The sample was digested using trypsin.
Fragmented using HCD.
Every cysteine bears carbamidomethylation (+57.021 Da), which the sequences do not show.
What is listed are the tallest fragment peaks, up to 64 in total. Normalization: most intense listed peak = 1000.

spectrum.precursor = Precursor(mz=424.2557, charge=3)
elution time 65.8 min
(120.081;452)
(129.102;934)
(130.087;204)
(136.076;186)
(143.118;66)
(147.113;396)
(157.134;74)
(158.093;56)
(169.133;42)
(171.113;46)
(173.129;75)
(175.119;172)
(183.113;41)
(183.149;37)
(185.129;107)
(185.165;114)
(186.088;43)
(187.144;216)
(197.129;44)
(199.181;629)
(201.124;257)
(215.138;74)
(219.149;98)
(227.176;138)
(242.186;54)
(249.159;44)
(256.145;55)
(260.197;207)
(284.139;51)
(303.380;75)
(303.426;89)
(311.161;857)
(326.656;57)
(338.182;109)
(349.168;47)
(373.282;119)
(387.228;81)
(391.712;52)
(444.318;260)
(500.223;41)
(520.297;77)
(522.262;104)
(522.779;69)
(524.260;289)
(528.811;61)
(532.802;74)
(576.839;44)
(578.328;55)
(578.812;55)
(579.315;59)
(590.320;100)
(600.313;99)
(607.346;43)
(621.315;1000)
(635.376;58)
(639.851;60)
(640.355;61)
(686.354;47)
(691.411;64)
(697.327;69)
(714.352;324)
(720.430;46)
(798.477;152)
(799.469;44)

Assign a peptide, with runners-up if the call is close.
{"TIRDNNLALLK": "confident, 99%"}

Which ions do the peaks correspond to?
129.102,y1-H2O
130.087,y1-NH3
147.113,y1
187.144,y3²⁺
197.129,b2-H2O
215.138,b2
242.186,y2-H2O
260.197,y2
349.168,b6-NH3²⁺
373.282,y3
444.318,y4
500.223,RDNN internal
520.297,y9-NH3²⁺
528.811,y9²⁺
576.839,y10-NH3²⁺
600.313,b5
686.354,a6
697.327,b6-NH3
714.352,b6

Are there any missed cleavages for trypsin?
1 missed, following R3.

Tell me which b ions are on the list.
b2, b5 and b6.

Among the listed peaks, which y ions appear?
y1, y2, y3, y4 and y9.

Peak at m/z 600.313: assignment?
The peak at m/z 600.313 is the ion b5, which here means the first 5 residues (TIRDN), charge 1+.